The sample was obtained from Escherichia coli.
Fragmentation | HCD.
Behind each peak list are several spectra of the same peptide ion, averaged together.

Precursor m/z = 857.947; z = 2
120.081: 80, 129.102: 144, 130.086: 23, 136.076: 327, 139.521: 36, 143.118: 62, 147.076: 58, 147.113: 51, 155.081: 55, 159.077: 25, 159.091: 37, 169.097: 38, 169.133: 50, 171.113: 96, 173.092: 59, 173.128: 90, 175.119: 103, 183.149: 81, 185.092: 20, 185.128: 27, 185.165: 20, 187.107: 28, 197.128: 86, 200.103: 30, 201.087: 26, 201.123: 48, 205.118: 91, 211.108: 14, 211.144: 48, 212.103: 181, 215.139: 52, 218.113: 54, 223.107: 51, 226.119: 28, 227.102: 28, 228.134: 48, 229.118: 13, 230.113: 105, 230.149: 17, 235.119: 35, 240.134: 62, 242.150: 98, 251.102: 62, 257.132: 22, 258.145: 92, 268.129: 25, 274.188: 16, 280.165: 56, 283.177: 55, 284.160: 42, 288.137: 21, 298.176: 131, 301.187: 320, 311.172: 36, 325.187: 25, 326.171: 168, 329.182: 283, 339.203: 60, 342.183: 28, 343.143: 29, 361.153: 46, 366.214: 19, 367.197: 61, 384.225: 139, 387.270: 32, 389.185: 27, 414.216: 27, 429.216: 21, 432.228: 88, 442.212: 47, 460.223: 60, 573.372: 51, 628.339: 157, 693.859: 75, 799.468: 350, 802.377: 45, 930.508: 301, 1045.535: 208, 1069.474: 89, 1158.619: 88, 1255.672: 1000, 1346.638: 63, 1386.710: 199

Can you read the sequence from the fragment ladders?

The precursor ion at m/z 857.947 carries charge 2+, so its neutral mass is 1713.879 Da.

y series, C-terminal end first, starting from the mass of water plus a proton (19.018):
y1 175.119: +156.101 = R
y2 274.188: +99.069 = V
y3 387.270: +113.082 = L/I
y5 573.372: +186.102 = a gap consistent with S + V
y7 799.468: +226.096 = a gap consistent with E + P
y8 930.508: +131.040 = M
y9 1045.535: +115.027 = D
y10 1158.619: +113.084 = L/I
y11 1255.672: +97.053 = P
y12 1386.710: +131.038 = M
Gap between the last y ion and the whole peptide (MH+): 328.18 = an unread stretch

Take a proton (1.007) as the start and read the b series from the N-terminus:
b2 173.092: +172.085 = a gap consistent with A + T
b3 230.113: +57.021 = G
b4 329.182: +99.069 = V
b5 460.223: +131.041 = M

Partial sequence: [172.085]GVMPLDM[226.096][186.102]LVR. I and L are not distinguished.

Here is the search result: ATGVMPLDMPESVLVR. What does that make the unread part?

AT weighs 172.085, for the gap of 172.085.
PE weighs 226.095, for the gap of 226.096.
SV weighs 186.100, for the gap of 186.102.
Total: 1713.879 Da calculated, 1713.879 Da from the precursor.

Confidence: near certain, 99%
Peak annotations: 1255.672: y11, 799.468: y7, 301.187: a4, 930.508: y8, 329.182: b4, 1045.535: y9, 1386.710: y12, 212.103: b3-H2O, 326.171: internal PLD, 628.339: y11^2, 230.113: b3, 175.119: y1, 258.145: internal TGV, 432.228: a5, 1158.619: y10, 183.149: internal PL-CO, 693.859: y12^2, 240.134: internal TGV-H2O, 460.223: b5, 173.092: b2, 155.081: b2-H2O, 573.372: y5, 211.144: internal PL, 201.123: internal LD-CO, 442.212: b5-H2O, 169.097: internal SV-H2O, 311.172: b4-H2O, 387.270: y3, 227.102: internal PE, 342.183: internal MPL, 187.107: internal SV, 389.185: internal TGVM, 159.077: internal TG, 288.137: internal GVM, 274.188: y2, 229.118: internal LD